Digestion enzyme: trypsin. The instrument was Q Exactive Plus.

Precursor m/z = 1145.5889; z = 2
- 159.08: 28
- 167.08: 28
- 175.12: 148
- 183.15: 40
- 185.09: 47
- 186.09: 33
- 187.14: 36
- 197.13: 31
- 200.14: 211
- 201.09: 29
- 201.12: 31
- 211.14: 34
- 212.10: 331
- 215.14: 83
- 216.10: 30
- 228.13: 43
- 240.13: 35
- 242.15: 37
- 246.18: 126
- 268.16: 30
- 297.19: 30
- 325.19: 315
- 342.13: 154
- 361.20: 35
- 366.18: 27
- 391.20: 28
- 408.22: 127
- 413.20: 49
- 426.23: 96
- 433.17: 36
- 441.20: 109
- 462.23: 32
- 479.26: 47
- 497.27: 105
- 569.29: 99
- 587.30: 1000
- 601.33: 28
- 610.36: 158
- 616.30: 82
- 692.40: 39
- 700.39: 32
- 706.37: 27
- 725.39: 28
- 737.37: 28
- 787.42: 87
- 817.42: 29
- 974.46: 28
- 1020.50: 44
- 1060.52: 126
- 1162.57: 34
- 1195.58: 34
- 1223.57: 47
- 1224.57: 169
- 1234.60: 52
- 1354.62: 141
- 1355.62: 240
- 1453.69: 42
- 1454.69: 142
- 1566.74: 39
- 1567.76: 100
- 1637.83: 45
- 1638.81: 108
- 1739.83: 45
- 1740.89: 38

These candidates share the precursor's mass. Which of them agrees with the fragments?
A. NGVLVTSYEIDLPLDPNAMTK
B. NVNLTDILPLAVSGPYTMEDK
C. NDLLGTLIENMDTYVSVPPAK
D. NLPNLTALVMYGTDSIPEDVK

(D)

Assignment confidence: 99%
Annotated peaks:
587.30  y5+
212.10  int PN
325.19  b3+
200.14  a2+
610.36  int PNLTAL
342.13  int PED
1354.62  y12+
246.18  y2+
1060.52  y10+
441.20  int PEDV
497.27  int PNLTA
569.29  y5-H2O+
426.23  int PNLT
787.42  y7+
215.14  int LT
413.20  int DSIP
1223.57  y11+
1637.83  y15+
228.13  b2+
1453.69  y13+
183.15  int LP-CO
187.14  int LT-CO
361.20  y3+
211.14  int LP
700.39  y6+
197.13  int LT-H2O
201.12  int SI
297.19  a3+
159.08  int GT